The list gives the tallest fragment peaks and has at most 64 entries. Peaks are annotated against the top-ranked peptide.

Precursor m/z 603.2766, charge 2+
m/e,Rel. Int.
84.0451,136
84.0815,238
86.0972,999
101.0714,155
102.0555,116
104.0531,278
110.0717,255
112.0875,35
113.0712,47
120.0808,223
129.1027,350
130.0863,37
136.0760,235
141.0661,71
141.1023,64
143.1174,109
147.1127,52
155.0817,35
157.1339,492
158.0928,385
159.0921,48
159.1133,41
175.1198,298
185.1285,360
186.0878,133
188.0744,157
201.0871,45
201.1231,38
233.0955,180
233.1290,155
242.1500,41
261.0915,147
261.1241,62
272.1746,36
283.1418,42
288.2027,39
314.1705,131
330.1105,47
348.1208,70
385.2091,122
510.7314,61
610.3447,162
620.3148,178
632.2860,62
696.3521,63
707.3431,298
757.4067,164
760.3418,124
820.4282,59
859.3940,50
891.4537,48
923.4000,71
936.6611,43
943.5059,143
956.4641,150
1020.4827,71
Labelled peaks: 158.0928 is a2, 175.1198 is y1, 104.0531 is imm M, 136.0760 is imm Y, 120.0808 is imm F, 101.0714 is imm Q, 956.4641 is y7-64, 84.0451 is imm Q-17, 186.0878 is b2, 760.3418 is y5, 923.4000 is y6, 632.2860 is y4, 510.7314 is y7^2+, 283.1418 is b3, 112.0875 is imm R-17
Rank 1: NAPYQYM[Oxidation]FR
Conf.: secure
Precursor error: +4.2 ppm; Intensity explained: 29%; Cleavages seen: 5 of 8; From protein: Inositol 1,4,5-trisphosphate-gated calcium channel ITPR3 (Itpr3, P70227); Taxon: Mus musculus; Observed mass: 1204.539 Da; Stretches of unproven order: N1-A2, Y6-F8

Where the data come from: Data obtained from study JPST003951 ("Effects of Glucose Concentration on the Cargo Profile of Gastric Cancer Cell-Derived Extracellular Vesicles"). Species sampled: Mus musculus. Sample conditions: strain: GAN-KP gastric cancer cells; material: extracellular vesicles from conditioned medium. The protein sample was treated with trypsin for digestion. Mass spectrometer: Q Exactive.